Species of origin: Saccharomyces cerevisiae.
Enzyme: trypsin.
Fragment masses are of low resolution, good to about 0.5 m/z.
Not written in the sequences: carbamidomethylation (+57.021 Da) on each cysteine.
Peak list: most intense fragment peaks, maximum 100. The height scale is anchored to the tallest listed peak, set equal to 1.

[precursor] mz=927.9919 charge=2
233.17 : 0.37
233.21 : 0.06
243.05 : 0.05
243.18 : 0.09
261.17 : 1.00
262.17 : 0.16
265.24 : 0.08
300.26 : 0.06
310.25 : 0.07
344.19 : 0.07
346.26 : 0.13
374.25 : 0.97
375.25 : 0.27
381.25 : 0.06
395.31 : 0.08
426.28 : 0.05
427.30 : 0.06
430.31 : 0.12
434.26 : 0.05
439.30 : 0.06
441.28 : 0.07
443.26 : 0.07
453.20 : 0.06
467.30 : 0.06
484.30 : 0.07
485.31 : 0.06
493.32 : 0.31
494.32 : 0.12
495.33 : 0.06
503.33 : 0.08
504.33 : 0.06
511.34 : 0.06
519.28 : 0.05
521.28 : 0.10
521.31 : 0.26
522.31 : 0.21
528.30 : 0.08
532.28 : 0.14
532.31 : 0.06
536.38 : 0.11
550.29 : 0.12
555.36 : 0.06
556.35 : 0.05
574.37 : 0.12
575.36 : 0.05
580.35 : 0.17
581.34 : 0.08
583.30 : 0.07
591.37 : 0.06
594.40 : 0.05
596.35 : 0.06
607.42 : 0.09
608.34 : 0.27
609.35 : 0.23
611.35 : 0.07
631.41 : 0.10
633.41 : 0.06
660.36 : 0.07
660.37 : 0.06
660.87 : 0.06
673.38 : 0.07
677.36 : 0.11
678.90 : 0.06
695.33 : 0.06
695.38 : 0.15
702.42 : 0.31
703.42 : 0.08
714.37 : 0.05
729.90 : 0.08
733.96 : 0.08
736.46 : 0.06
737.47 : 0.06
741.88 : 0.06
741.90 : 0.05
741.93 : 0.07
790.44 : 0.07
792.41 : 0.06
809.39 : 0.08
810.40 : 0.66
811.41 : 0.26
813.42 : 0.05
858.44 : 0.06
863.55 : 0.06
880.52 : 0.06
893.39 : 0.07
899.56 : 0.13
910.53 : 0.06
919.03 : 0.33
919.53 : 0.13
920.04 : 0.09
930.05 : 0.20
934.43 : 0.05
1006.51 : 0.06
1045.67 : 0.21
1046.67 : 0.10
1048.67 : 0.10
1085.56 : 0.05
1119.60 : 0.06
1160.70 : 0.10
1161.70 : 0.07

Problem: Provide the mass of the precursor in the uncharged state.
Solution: Result 1853.969 Da; calc: (m/z − 1.00728) × 2.

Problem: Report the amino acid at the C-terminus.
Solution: Lysine (K).

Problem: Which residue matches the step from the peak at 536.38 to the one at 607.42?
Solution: Observed 71.04, residue mass 71.04, matched to alanine (A).

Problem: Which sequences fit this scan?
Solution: PYIFSSDPVLEAYLIK
Match probability: 99%
Other possibilities: none

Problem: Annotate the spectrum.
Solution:
261.17  b2
374.25  b3
810.40  b7
233.17  a2
919.03  parent-18^2
493.32  a4
608.34  b5
375.25  b3 13C
521.31  b4
811.41  b7 13C
1045.67  y9
580.35  a5
695.38  b6
346.26  a3
536.38  y4
677.36  b6-18
1046.67  y9 13C
1160.70  y10
607.42  y5
503.33  b4-18
1161.70  y10 13C
792.41  b7-18
1006.51  b9
736.46  y6
1119.60  b10
243.05  b2-18

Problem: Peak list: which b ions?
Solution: b2, b3, b4, b5, b6, b7, b9 and b10.

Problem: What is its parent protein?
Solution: ULP1-interacting protein 3 (UIP3, P39547), residues 197 to 212.

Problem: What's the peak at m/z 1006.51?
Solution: m/z 1006.51 is assigned as b9, that is, the first 9 residues (PYIFSSDPV), charge 1+.

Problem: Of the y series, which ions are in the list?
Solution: y4, y5, y6, y9 and y10.